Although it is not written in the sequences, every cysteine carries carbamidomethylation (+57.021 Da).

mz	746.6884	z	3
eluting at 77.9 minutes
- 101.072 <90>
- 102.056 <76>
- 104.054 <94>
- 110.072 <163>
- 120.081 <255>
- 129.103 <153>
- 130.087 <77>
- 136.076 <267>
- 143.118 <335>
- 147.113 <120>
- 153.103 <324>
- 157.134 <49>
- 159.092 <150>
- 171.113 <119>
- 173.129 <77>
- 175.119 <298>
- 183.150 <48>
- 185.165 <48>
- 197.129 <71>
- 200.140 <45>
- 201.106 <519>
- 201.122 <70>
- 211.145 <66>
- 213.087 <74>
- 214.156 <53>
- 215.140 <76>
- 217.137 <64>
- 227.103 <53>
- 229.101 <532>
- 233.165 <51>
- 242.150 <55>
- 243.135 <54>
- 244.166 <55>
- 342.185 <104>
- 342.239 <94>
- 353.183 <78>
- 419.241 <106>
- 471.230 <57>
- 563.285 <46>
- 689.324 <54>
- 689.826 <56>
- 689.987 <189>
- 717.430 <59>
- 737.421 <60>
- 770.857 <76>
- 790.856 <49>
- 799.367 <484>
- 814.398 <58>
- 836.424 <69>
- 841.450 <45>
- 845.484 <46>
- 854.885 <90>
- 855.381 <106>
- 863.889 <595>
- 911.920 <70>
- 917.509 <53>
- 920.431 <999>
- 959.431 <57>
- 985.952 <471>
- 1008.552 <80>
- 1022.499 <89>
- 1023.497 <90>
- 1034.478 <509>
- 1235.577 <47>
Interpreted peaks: 175.119 is y1; 841.450 is y6; 689.324 is y10²⁺; 770.857 is y11²⁺; 799.367 is y12²⁺; 863.889 is y13²⁺; 920.431 is y14²⁺; 985.952 is y15²⁺; 1034.478 is y16²⁺; 689.987 is y16³⁺; 171.113 is b2; 790.856 is y12-NH3²⁺; 854.885 is y13-H2O²⁺; 855.381 is y13-NH3²⁺; 911.920 is y14-NH3²⁺; 153.103 is b2-H2O; 143.118 is a2; 197.129 is int(VP); 201.106 is int(PM-CO); 215.140 is int(IE-CO); 229.101 is int(PM); 243.135 is int(IE); 342.185 is int(PMI); 471.230 is int(PMIE); 102.056 is E immonium; 104.054 is M immonium; 110.072 is H immonium; 120.081 is F immonium; 136.076 is Y immonium; 689.826 is y10²⁺ isotope
Interpretation: AVPMIEGYMFEEHEMIRR (very strong)
Mods: none
Calculated mass: 2237.0432 Da
Precursor mass error: +0.1 ppm
Explained intensity: 75%
Protein: Protein unc-45 homolog A (UNC45A, Q9H3U1)
Taxon: Homo sapiens
Precursor neutral mass: 2237.043 Da
Order not fixed by the main ion series: A1-V2, M9-E12, H13-R17

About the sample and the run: Organism of origin: Homo sapiens. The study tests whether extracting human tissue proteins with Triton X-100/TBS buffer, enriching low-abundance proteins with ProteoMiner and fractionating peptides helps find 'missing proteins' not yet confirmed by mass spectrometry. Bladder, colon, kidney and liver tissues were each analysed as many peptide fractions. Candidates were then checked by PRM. Sample conditions: material: bladder tissue; method: LC-MS/MS, Q Exactive HF. Protease: trypsin. Fragmentation was done with HCD.